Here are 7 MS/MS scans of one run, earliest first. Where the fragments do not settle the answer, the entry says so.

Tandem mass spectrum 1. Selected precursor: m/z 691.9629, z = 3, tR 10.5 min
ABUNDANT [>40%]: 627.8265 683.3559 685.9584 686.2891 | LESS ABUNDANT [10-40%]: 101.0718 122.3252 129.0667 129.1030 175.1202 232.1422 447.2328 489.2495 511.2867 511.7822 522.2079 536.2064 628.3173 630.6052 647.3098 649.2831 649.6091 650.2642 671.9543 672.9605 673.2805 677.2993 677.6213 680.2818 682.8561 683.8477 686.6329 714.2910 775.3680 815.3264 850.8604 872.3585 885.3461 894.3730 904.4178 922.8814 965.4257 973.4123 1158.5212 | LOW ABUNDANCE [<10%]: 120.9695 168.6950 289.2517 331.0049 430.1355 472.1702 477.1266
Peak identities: y1 +R = 175.1202, y2 +G = 232.1422, y5 +GAE = 489.2495, y7 +GT = 647.3098, y8 +Q = 775.3680, y9 +E = 904.4178, y16 2+ = 850.8604, y17 2+ +S = 894.3730, y19 2+ +GT = 973.4123, y20 3+ +A = 672.9605, b2 +GA = 129.0667, a2 = 101.0718, prec-H2O 3+ = 685.9584, prec-NH3 3+ = 686.2891
Proposed peptide: GAGTSAEETTQVEQGTGAEGR with a calcium ion in place of two protons (+37.947 Da) (unlocalised) (prob. 0.90)

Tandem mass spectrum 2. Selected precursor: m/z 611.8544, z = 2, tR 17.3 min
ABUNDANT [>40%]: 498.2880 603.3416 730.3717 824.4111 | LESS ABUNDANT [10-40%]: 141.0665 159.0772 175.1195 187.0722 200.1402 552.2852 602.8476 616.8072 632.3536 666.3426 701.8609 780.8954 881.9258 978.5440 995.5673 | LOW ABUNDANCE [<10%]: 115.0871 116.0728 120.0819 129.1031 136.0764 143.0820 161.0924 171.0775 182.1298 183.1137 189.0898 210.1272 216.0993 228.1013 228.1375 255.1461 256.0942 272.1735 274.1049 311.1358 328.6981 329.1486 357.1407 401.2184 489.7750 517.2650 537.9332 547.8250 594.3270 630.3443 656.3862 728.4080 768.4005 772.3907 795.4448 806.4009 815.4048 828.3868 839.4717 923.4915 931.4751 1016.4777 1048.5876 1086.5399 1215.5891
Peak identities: y1 +R = 175.1195, y3 +PE = 401.2184, y5 +VR = 656.3862, y5 2+ = 328.6981, y8 +PIE = 995.5673, y8 2+ = 498.2880, y9 2+ +V = 547.8250, b2 +QV = 228.1375, b9 = 1048.5876, y6-NH3 = 768.4005, y8-NH3 = 978.5440, y8-NH3 2+ = 489.7750, b2-H2O = 210.1272, a2 = 200.1402, prec-H2O 2+ = 602.8476, prec-NH3 2+ = 603.3416
Proposed peptide: QVPIEVRPER (prob. 0.80); QVPIEVREPR (prob. 0.15)
The order of two neighbouring residues is in doubt.

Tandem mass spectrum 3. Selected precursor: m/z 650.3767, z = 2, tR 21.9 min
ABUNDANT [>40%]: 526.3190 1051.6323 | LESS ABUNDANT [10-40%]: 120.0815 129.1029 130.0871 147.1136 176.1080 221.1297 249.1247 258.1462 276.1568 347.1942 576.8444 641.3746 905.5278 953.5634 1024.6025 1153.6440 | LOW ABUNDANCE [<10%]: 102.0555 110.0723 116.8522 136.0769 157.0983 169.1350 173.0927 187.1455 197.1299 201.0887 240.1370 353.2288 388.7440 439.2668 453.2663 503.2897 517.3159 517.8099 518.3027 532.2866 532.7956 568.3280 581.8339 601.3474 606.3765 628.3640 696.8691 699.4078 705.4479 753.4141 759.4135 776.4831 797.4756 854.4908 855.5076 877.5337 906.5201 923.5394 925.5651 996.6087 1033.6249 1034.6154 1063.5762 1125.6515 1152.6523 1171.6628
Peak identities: y1 +K = 147.1136, y2 +E = 276.1568, y3 +A = 347.1942, y5 +GV = 503.2897, y7 +PV = 699.4078, y8 +R = 855.5076, y10 +PV = 1051.6323, y10 2+ = 526.3190, y11 2+ +T = 576.8444, b2 +FT = 249.1247, b5 +PVR = 601.3474, b7 +PV = 797.4756, b8 +G = 854.4908, b9 +V = 953.5634, b10 +A = 1024.6025, b11 +E = 1153.6440, y1-H2O = 129.1029, y1-NH3 = 130.0871, y2-H2O = 258.1462, y10-H2O = 1033.6249, y10-NH3 = 1034.6154, y10-H2O 2+ = 517.3159, y10-NH3 2+ = 517.8099, y11-NH3 2+ = 568.3280, a2 = 221.1297, a9 = 925.5651, a10 = 996.6087, a11 = 1125.6515, prec-H2O 2+ = 641.3746, int(VG) = 157.0983, int(PV-CO) = 169.1350, int(AE-CO) = 173.0927, int(PV) = 197.1299, int(AE) = 201.0887, int(PVR) = 353.2288, int(PVRPVG) = 606.3765, imm(E) = 102.0555, imm(F) = 120.0815
Proposed peptide: FTPVRPVGVAEK (prob. 0.99)

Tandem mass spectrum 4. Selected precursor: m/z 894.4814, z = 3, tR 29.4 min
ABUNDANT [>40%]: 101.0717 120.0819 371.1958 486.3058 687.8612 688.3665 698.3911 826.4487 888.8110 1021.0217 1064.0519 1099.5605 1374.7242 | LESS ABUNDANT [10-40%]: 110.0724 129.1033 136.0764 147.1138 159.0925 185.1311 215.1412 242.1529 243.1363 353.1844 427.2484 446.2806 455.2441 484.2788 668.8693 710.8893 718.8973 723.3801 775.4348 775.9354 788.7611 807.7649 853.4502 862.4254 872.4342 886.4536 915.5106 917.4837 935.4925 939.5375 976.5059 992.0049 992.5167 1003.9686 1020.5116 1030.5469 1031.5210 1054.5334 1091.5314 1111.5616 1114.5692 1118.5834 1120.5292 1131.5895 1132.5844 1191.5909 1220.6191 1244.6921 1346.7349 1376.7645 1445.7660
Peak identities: y1 +K = 147.1138, y3 +WI = 446.2806, y8 = 915.5106, y9 +D = 1030.5469, y10 +T = 1131.5895, y11 +L = 1244.6921, b4 = 455.2441, b8 = 939.5375, b12 2+ = 668.8693, b14 2+ +TL = 775.9354, b18 2+ = 976.5059, b21 2+ +VGQ = 1118.5834, y1-H2O = 129.1033, y10-NH3 = 1114.5692, a4 = 427.2484, prec-NH3 3+ = 888.8110, imm(Q) = 101.0717, imm(H) = 110.0724, imm(F) = 120.0819, imm(W) = 159.0925
Proposed peptide: GIFHKDKLPN(deam)GQTLTDANVGQWIK (prob. 0.65); GIFHKDKLPNGQ(deam)TLTDANVGQWIK (prob. 0.05)
The site of the modification is ambiguous.

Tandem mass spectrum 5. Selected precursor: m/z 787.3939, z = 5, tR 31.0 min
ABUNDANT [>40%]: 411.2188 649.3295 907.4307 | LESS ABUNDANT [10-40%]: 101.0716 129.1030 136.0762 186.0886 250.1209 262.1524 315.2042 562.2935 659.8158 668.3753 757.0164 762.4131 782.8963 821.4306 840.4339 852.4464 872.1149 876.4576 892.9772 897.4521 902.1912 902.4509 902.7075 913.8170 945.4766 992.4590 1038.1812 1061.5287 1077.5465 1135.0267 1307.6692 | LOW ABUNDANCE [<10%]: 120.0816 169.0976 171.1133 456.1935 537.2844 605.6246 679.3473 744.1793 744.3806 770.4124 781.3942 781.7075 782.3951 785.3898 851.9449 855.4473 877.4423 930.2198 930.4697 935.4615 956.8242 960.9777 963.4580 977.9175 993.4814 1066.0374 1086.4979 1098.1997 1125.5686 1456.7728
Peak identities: y8 = 821.4306, y8 2+ = 411.2188, y17 2+ = 960.9777, y20 2+ +ESL = 1125.5686, y24 2+ = 1307.6692, y24 3+ = 872.1149, b12 2+ = 659.8158, b15 2+ +PPG = 785.3898, y1-H2O = 129.1030, y14-NH3 2+ = 781.3942, a2 = 171.1133, imm(Q) = 101.0716, imm(F) = 120.0816, imm(Y) = 136.0762
Proposed peptide: TPQPAFPAQHQDPPGLESLMNPRPLFEDPGYRGSGK as its M+1 isotope (prob. 0.60)

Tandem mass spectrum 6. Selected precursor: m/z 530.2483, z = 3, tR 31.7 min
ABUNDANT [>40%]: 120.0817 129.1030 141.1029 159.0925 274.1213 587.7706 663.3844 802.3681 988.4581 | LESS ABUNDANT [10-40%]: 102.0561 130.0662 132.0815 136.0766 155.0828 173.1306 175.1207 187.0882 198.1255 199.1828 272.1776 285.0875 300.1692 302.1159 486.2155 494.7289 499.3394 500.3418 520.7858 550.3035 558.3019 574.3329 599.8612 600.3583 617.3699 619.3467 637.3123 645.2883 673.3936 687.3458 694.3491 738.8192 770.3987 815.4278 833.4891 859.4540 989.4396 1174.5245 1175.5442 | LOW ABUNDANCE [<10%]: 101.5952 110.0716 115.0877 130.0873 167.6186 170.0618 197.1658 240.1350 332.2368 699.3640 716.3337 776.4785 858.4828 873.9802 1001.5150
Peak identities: y1 +R = 175.1207, y5 = 558.3019, y6 +E = 687.3458, y7 +D = 802.3681, y8 +W = 988.4581, y8 2+ = 494.7289, y9 +W = 1174.5245, y9 2+ = 587.7706, y10 2+ +D = 645.2883, b2 +IW = 300.1692, y8-NH3 2+ = 486.2155, a2 = 272.1776, imm(E) = 102.0561, imm(W) = 159.0925
Proposed peptide: IWDWWDEN(-nh3)GKTR (prob. 0.70)

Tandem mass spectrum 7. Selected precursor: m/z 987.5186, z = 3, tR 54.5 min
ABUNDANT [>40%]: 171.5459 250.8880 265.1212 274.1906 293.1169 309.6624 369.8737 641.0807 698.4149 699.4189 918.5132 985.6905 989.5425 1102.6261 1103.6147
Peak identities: y2 +VR = 274.1906, y6 = 698.4149, y8 +GY = 918.5132, y9 +A = 989.5425, y10 +L = 1102.6261, b2 +EY = 293.1169, a2 = 265.1212, y6 M+1 = 699.4189
Proposed peptide: EYIPAIGAGIEEAMQNGILAGYPVLDVR as its M+1 isotope (prob. 0.40); EYIPAIGAGIEEAMQN(deam)GILAGYPVLDVR (prob. 0.15)
The 1 Da shift has two readings: isotope or deamidation.

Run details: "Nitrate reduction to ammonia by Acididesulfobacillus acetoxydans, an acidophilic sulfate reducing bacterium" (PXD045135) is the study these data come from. The sample under study is from Acididesulfobacillus acetoxydans. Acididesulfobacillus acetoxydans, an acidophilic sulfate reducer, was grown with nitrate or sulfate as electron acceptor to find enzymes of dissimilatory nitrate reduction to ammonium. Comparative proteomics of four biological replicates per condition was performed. The sample: strain: DSM 29876; material: cells; medium: anoxic basal medium with glycerol and yeast extract; time: mid-exponential phase; treatment: nitrate as electron acceptor (20 mM nitrate). Digestion: trypsin. Fragmentation by HCD; spectra measured on Orbitrap Exploris 480.